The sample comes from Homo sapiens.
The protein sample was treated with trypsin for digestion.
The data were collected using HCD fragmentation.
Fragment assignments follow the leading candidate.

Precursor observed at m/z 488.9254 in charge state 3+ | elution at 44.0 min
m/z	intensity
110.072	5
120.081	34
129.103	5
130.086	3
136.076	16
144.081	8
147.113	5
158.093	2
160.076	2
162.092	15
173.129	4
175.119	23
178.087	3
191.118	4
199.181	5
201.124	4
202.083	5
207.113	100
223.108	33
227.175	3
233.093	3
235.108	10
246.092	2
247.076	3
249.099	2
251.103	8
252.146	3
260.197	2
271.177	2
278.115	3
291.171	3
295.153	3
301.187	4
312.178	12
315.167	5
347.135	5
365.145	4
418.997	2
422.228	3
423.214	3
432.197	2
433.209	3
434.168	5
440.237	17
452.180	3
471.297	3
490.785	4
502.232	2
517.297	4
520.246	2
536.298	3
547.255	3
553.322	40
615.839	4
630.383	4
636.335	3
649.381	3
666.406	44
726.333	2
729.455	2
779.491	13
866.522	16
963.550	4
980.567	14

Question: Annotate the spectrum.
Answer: 110.072: Imm-H, 120.081: Imm-F, 136.076: Imm-Y, 158.093: y1-NH3+, 173.129: SL-CO internal, 175.119: y1+, 199.181: LL-CO internal, 201.124: SL internal, 202.083: NS internal, 207.113: a2+, 223.108: SY-CO internal, 227.175: LL internal, 233.093: SY-H2O internal, 235.108: b2+, 251.103: SY internal, 278.115: YN internal, 295.153: y2-NH3+, 312.178: y2+, 315.167: NSL internal, 347.135: SYN-H2O internal, 365.145: SYN internal, 422.228: y3-H2O+, 423.214: y3-NH3+, 440.237: y3+, 452.180: SYNS internal, 490.785: y8++, 536.298: y4-NH3+, 553.322: y4+, 615.839: y10++, 649.381: y5-NH3+, 666.406: y5+, 779.491: y6+, 866.522: y7+, 980.567: y8+

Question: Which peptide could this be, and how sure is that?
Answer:
  SFSYNSLLLQHR | secure

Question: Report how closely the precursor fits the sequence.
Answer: Calc. m/z 488.9246, error +1.5 ppm.

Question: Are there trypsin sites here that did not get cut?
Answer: Missed cleavages: none.